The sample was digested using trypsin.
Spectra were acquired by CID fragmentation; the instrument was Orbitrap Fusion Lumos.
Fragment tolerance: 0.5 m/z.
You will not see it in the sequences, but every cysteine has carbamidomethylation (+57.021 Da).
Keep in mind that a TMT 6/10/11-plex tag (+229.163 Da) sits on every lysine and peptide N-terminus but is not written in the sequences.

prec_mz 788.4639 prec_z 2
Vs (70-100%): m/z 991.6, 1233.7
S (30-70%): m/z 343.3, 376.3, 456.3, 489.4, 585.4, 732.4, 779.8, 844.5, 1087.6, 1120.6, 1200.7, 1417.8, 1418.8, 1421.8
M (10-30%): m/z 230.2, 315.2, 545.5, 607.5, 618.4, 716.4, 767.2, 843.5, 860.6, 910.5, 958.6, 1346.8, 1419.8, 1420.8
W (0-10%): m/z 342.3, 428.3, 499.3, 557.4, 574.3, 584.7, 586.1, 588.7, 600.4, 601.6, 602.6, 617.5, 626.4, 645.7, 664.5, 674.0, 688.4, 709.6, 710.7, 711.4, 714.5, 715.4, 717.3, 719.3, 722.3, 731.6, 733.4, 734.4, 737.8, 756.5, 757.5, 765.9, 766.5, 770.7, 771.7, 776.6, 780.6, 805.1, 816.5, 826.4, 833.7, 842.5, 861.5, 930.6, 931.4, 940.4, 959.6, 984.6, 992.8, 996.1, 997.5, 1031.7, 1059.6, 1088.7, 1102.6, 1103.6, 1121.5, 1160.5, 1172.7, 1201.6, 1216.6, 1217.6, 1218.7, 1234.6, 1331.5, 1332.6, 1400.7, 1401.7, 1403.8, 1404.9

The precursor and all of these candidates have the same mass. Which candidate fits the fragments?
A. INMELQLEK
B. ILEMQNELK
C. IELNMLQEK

B. Matched b and y ions: 9 for A, 17 for B and 7 for C.

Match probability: 99%
Ions assigned:
376.3 y1+
489.4 y2+
618.4 y3+
732.4 y4+
860.6 y5+
991.6 y6+
1120.6 y7+
1233.7 y8+
343.3 b1+
456.3 b2+
585.4 b3+
716.4 b4+
844.5 b5+
958.6 b6+
1087.6 b7+
1200.7 b8+
600.4 y3-H2O+
714.5 y4-H2O+
842.5 y5-H2O+
843.5 y5-NH3+
1102.6 y7-H2O+
826.4 b5-H2O+
315.2 a1+
428.3 a2+
557.4 a3+
688.4 a4+
816.5 a5+
1059.6 a7+
1172.7 a8+
779.8 prec-H2O++
601.6 y3-H2O+ iso1
717.3 b4+ iso1
733.4 y4+ iso1
861.5 y5+ iso1
959.6 b6+ iso1
992.8 y6+ iso1
1088.7 b7+ iso1
1121.5 y7+ iso1
1201.6 b8+ iso1
1234.6 y8+ iso1